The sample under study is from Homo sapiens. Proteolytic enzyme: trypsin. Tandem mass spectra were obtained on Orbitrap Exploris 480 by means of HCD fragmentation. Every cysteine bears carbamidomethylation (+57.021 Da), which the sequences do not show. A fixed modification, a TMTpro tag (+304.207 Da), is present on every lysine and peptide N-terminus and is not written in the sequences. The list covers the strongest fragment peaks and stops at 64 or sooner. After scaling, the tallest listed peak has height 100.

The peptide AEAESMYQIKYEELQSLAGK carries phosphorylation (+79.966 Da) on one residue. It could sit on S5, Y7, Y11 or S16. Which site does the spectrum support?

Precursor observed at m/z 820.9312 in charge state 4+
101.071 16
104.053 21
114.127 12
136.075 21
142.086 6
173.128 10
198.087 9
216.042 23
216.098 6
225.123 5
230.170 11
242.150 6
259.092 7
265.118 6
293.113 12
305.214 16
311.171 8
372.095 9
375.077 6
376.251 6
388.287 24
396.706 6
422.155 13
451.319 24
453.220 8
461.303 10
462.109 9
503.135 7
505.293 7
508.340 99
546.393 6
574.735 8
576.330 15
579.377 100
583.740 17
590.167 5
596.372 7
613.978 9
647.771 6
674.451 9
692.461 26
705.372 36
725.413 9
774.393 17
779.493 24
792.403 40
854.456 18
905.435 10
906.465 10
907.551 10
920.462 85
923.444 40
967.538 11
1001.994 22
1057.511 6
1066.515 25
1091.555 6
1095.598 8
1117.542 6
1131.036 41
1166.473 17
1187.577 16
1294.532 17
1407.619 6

Take b5 at 792.403 and b6 at 923.444: this evidence fits Y7 and not S5. The observation of b10 2+ at 920.462, b7 at 1166.473 and b8 at 1294.532 is consistent with Y7 and inconsistent with Y11. b10 2+ at 920.462, b12 2+ at 1066.515 and b13 2+ at 1131.036 can be explained by Y7 but not by S16. The modification lies on Y7, hence AEAESMY[+79.9663]QIKYEELQSLAGK.

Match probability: 99%
Matched peaks: y1 = 451.319 | y2 = 508.340 | y3 = 579.377 | y4 = 692.461 | y5 = 779.493 | y6 = 907.551 | b1 = 376.251 | b2 = 505.293 | b3 = 576.330 | b4 = 705.372 | b5 = 792.403 | b6 = 923.444 | b7 = 1166.473 | b8 = 1294.532 | b9 = 1407.619 | b10 2+ = 920.462 | b11 2+ = 1001.994 | b12 2+ = 1066.515 | b13 2+ = 1131.036 | b14 2+ = 1187.577 | y4-H2O = 674.451 | b5-H2O = 774.393 | b6-H2O = 905.435 | b12-H2O 2+ = 1057.511 | internal QS-H2O = 198.087 | internal QS = 216.098 | internal QI = 242.150 | internal EE = 259.092 | internal YE-CO = 265.118 | internal YE = 293.113 | internal Y[+79.9663]Q = 372.095 | internal MY[+79.9663] = 375.077 | internal YEE = 422.155 | internal SMY[+79.9663] = 462.109 | internal MY[+79.9663]Q = 503.135 | internal IK = 546.393 | internal SMY[+79.9663]Q = 590.167 | internal KY = 596.372 | internal KYE = 725.413 | internal KYEE = 854.456 | immonium Q = 101.071 | immonium M = 104.053 | immonium Y = 136.075 | immonium Y(ph) = 216.042 | whole tag = 305.214